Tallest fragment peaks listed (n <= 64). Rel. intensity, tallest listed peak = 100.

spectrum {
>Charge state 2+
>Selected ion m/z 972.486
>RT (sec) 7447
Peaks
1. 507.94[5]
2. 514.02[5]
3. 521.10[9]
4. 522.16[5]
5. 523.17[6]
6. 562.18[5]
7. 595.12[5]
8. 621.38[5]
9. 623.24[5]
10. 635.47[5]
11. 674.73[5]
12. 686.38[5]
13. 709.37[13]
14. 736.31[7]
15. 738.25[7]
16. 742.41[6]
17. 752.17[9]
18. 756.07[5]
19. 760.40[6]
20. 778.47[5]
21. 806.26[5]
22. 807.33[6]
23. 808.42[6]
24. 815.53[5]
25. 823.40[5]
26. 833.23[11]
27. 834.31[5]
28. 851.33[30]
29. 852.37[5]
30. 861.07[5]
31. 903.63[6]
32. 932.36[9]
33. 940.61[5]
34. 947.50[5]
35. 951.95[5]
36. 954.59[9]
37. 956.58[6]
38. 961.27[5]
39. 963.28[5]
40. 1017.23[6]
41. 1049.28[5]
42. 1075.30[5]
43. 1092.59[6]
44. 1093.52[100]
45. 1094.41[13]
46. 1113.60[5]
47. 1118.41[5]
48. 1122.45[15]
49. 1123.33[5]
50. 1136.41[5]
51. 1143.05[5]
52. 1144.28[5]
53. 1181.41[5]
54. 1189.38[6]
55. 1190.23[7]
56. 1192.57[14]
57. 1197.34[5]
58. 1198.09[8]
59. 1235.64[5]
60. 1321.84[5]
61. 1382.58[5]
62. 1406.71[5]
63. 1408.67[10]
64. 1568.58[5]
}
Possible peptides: {"IDC[Carbamidomethyl]FSEVPTSVFGEK[TMT6plex]": "99%"}
PTMs: carbamidomethylation on C3 and a TMT 6/10/11-plex tag on K15
Matched intensity: 49%
Bonds covered: 9 of 14
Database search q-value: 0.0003
From protein: Nucleolar protein 56 (NOP56, O00567)
Protein's organism: Homo sapiens
Interpreted peaks: y(3) 562.18 | a(5) 595.12 | b(5) 623.24 | y(4) 709.37 | b(6) 752.17 | y(12)(2+) 778.47 | y(5) 808.42 | b(7)-H2O 833.23 | b(7)-H2O iso1 834.31 | b(7) 851.33 | b(7) iso1 852.37 | y(8) 1093.52 | y(8) iso1 1094.41 | b(10)-H2O 1118.41 | b(10) 1136.41 | y(9) 1192.57 | b(12) 1382.58 | y(11) 1408.67 | b(14) 1568.58

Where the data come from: Sample species: Homo sapiens. The sample was digested using trypsin. Fragmentation: CID; instrument: Orbitrap Fusion. The fragment scans are low resolution (about ±0.5 m/z).